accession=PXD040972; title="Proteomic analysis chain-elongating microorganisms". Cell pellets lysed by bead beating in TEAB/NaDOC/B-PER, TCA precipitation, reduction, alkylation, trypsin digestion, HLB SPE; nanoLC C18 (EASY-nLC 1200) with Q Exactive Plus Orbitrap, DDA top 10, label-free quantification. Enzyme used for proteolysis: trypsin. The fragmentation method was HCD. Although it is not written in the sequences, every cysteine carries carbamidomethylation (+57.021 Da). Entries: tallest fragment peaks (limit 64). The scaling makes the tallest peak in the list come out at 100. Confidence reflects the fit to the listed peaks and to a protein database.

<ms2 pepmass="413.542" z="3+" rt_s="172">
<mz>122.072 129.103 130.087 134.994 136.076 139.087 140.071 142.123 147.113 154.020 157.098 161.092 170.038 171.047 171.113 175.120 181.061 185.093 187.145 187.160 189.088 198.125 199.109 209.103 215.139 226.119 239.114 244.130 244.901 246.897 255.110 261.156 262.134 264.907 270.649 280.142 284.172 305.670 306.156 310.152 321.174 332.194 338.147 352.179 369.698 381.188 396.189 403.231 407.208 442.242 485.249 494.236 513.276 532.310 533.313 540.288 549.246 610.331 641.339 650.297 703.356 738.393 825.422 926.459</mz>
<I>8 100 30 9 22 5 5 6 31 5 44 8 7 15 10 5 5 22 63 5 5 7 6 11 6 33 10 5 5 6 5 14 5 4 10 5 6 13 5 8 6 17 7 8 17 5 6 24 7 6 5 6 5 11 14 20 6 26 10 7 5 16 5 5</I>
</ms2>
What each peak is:
y1-H2O	129.103
y1-NH3	130.087
y1	147.113
a2	157.098
b2	185.093
y2-NH3	244.130
y2	261.156
y5-NH3²⁺	262.134
y5²⁺	270.649
int HAA	280.142
int THA	310.152
y6²⁺	321.174
y3	332.194
y10³⁺	352.179
y7²⁺	369.698
int THAA	381.188
b4-H2O	396.189
y4	403.231
int PTHA	407.208
y5	540.288
y6	641.339
y7	738.393
y8	825.422
y9	926.459
Top hit: SPQTSPTHAANK
How sure: 99%
Modified residues: none
Calculated mass: 1237.6051 Da
Matched intensity: 51%
Backbone bonds with an ion: 10 of 11
Precursor neutral mass: 1237.604 Da
Order not shown by the fragments: S1-P2